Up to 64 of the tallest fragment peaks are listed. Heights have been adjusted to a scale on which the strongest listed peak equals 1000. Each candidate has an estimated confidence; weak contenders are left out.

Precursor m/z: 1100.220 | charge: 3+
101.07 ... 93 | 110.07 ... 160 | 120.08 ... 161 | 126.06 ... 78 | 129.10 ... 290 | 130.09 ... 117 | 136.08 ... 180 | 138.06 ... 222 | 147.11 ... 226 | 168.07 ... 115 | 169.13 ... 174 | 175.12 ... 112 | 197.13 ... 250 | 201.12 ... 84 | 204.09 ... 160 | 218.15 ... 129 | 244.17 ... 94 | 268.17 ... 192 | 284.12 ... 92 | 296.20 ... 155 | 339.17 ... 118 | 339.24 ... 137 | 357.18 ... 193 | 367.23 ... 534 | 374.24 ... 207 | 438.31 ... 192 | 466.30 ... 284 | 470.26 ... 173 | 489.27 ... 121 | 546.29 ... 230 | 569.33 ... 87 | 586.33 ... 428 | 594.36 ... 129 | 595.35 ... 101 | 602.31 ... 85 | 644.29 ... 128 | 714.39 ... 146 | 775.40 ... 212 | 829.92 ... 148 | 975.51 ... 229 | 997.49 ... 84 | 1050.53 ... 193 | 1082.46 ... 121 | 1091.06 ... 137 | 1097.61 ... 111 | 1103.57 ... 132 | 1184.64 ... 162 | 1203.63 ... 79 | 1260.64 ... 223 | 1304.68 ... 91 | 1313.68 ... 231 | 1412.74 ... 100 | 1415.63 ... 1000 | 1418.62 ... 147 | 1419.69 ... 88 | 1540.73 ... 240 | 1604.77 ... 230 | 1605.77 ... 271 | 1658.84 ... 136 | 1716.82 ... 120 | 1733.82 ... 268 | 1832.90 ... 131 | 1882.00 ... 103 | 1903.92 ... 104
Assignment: (+42.01)-TNPDGSPAYRVPVAVQGEDTVQSLTQGDGVAK 90%
Modified residues: acetylation on the N-terminus
Molecular formula: C140H224N40O52
Calculated monoisotopic mass: 3297.6113 Da
Explained intensity: 33%
Bonds covered: 9 of 31
Source protein: Complement C3 (C3, P01024)
Assignments: {"367.23": "int. VPVA", "129.10": "y1-H2O", "1605.77": "y16 isotope", "546.29": "y6", "1604.77": "y16", "975.51": "y10", "147.11": "y1", "775.40": "y8", "374.24": "y4", "268.17": "int. PVA", "136.08": "imm Y", "296.20": "int. VPV", "1091.06": "y22-NH3²⁺", "1103.57": "y11", "218.15": "y2", "489.27": "y5", "130.09": "y1-NH3", "101.07": "imm Q", "201.12": "y2-NH3"}

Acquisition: Sample: Homo sapiens. Experimental condition: material: blood plasma; clinical group: obesity; extract: undepleted plasma digest. Tandem mass spectra were obtained by HCD.